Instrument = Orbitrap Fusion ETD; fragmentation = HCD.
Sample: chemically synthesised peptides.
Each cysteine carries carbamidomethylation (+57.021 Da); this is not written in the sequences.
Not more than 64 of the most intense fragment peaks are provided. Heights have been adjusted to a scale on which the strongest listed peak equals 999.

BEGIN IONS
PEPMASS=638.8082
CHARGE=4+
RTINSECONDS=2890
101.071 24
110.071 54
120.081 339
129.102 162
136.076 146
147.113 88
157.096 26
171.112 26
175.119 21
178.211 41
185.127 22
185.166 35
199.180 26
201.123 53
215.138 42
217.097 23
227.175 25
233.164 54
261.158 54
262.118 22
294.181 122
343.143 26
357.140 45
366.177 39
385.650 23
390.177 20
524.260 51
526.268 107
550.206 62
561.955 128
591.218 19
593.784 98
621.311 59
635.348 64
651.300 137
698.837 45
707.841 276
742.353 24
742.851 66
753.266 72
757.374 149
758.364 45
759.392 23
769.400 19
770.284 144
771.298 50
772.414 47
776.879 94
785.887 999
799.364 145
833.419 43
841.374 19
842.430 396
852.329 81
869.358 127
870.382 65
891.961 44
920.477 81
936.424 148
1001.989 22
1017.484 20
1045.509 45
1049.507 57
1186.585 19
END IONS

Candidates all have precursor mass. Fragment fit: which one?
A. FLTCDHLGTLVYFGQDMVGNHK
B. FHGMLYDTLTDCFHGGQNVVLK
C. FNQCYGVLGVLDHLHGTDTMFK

The answer is FNQCYGVLGVLDHLHGTDTMFK, option C. Matched fragment ions of the b and y series: 5 for A, 1 for B and 21 for C.

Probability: 0.99
Ions assigned: 785.887: y_14++; 842.430: y_15++; 120.081: imm. F; 707.841: y_12++; 129.102: y_1-H2O; 757.374: y_13++; 936.424: y_8; 136.076: imm. Y; 799.364: y_7; 770.284: b_6; 651.300: y_11++; 561.955: y_15+++; 869.358: b_7; 294.181: y_2; 526.268: y_4; 593.784: y_10++; 776.879: y_14-H2O++; 147.113: y_1; 920.477: y_17++; 852.329: b_7-NH3; 753.266: b_6-NH3; 550.206: b_4; 1049.507: y_9; 110.071: imm. H; 524.260: y_14+++; 771.298: b_6 iso1; 698.837: y_12-H2O++; 891.961: y_16++; 833.419: y_15-H2O++; 366.177: int LDH; 171.112: int LG; 157.096: int GV; 101.071: imm. Q; 262.118: b_2; 390.177: b_3; 841.374: a_7